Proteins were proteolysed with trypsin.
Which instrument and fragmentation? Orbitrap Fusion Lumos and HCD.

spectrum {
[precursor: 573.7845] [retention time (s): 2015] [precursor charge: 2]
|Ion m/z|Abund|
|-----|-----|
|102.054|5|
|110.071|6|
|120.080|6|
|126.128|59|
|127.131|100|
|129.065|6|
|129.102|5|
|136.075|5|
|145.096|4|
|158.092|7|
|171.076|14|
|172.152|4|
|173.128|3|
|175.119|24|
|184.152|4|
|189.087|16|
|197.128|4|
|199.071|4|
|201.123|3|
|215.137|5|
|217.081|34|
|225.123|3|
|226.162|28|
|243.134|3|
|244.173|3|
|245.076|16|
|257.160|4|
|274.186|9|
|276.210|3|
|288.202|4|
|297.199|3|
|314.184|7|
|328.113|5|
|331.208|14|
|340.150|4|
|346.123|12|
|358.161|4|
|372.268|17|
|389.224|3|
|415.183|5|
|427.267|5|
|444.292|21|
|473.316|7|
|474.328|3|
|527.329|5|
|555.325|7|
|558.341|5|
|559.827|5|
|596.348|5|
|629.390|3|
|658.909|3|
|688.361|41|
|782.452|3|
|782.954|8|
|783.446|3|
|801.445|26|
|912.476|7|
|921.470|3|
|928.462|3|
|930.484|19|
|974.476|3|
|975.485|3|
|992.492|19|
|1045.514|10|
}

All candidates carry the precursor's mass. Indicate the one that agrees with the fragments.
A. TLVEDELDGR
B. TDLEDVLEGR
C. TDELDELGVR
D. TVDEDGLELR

C

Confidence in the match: 99%
Marked peaks:
| m/z | ion |
|---|---|
| 688.361 | y6 |
| 217.081 | b2 |
| 801.445 | y7 |
| 175.119 | y1 |
| 444.292 | y4 |
| 930.484 | y8 |
| 189.087 | a2 |
| 245.076 | int(DE) |
| 331.208 | y3 |
| 346.123 | b3 |
| 1045.514 | y9 |
| 274.186 | y2 |
| 314.184 | y3-17 |
| 158.092 | y1-17 |
| 555.325 | y5-18 |
| 912.476 | y8-18 |
| 215.137 | int(EL-28) |
| 427.267 | y4-17 |
| 102.054 | imm(E) |
| 328.113 | b3-18 |
| 415.183 | int(DELG) |
| 257.160 | y2-17 |
| 358.161 | int(DEL) |
| 340.150 | int(DEL-18) |
| 199.071 | b2-18 |
| 225.123 | int(EL-18) |
| 243.134 | int(EL) |